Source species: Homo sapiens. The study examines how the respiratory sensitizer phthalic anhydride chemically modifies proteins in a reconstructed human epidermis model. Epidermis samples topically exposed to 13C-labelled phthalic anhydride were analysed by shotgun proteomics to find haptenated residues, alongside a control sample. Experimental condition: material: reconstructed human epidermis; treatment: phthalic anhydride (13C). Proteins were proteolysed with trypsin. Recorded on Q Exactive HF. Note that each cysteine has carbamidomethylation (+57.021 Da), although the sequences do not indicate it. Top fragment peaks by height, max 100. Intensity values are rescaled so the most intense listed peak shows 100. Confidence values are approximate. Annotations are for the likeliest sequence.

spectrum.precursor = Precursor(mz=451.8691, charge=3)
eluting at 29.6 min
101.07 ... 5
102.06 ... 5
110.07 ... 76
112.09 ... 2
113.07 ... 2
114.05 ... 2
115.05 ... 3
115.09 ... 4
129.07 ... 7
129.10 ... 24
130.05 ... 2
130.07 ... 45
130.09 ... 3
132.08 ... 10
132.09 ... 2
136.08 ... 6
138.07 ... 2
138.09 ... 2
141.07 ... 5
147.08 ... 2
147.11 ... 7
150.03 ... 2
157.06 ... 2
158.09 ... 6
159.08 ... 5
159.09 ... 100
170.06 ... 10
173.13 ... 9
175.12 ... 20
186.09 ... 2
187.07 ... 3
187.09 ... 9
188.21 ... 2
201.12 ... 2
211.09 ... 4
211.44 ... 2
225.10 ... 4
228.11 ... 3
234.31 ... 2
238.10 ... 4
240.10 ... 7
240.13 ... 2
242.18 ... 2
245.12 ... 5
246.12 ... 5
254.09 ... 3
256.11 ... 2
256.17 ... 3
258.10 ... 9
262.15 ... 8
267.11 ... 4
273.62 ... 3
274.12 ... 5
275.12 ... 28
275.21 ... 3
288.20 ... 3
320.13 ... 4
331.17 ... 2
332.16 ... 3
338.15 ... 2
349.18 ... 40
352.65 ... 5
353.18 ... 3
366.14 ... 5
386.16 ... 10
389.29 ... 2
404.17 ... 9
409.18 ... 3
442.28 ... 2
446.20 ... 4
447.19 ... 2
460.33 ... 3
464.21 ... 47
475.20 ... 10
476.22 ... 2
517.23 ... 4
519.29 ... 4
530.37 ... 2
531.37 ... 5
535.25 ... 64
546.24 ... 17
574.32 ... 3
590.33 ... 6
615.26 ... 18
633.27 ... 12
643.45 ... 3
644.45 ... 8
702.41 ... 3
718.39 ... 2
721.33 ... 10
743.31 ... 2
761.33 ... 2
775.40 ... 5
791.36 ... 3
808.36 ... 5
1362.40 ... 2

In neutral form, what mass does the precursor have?
1352.585 Da [(m/z − 1.00728) × 3].

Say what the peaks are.
159.09 -> imm. W | 110.07 -> imm. H | 535.25 -> y5 | 464.21 -> y4 | 349.18 -> y3 | 275.12 -> b2 | 175.12 -> y1 | 615.26 -> b6-H2O | 546.24 -> b5 | 633.27 -> b6 | 475.20 -> b4 | 721.33 -> y6 | 386.16 -> b3-H2O | 404.17 -> b3 | 262.15 -> y2 | 158.09 -> y1-NH3 | 159.08 -> AS internal | 246.12 -> SW-CO internal | 245.12 -> y2-NH3 | 102.06 -> imm. E | 141.07 -> AS-H2O internal | 352.65 -> y6-NH3++ | 274.12 -> SW internal | 808.36 -> y7 | 517.23 -> y5-H2O | 267.11 -> HE internal | 320.13 -> HEA-H2O internal | 238.10 -> b4++ | 446.20 -> y4-H2O | 187.07 -> AD internal | 409.18 -> HEAA internal | 332.16 -> y3-NH3 | 273.62 -> b5++ | 256.11 -> SW-H2O internal | 338.15 -> HEA internal | 331.17 -> y3-H2O | 112.09 -> imm. R-NH3 | 138.07 -> b2++

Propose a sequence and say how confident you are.
HHEAASWADSSR, 0.99

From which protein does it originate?
Filaggrin (FLG, P20930), residues 1237 to 1248.

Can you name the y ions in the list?
y1, y2, y3, y4, y5, y6 and y7.